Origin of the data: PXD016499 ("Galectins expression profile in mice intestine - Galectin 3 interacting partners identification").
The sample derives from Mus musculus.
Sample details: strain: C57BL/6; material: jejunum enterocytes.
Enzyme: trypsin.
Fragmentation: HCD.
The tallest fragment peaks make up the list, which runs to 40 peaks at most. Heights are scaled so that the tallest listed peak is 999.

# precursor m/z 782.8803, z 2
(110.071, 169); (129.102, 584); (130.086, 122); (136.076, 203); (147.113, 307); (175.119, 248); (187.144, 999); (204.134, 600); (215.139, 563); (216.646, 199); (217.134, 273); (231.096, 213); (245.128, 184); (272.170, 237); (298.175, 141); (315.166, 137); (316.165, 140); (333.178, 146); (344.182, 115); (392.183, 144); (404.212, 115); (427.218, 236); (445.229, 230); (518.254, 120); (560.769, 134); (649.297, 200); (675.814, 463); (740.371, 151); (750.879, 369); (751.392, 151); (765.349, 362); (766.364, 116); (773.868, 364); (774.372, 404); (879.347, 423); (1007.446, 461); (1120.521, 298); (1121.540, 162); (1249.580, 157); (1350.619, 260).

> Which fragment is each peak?
147.113  y1
204.134  y2
333.178  y3
404.212  y4
518.254  y5
649.297  y6
879.347  y8
1007.446  y9
1120.521  y10
560.769  y10^2
1249.580  y11
1350.619  y12
675.814  y12^2
215.139  b2
445.229  b4
129.102  y1-H2O
130.086  y1-NH3
315.166  y3-H2O
298.175  b3-H2O
427.218  b4-H2O
187.144  a2
773.868  precursor-H2O^2
774.372  precursor-NH3^2
231.096  TE internal
344.182  LTE internal

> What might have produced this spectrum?
TLTELKDDMNAEGK (high, 99%)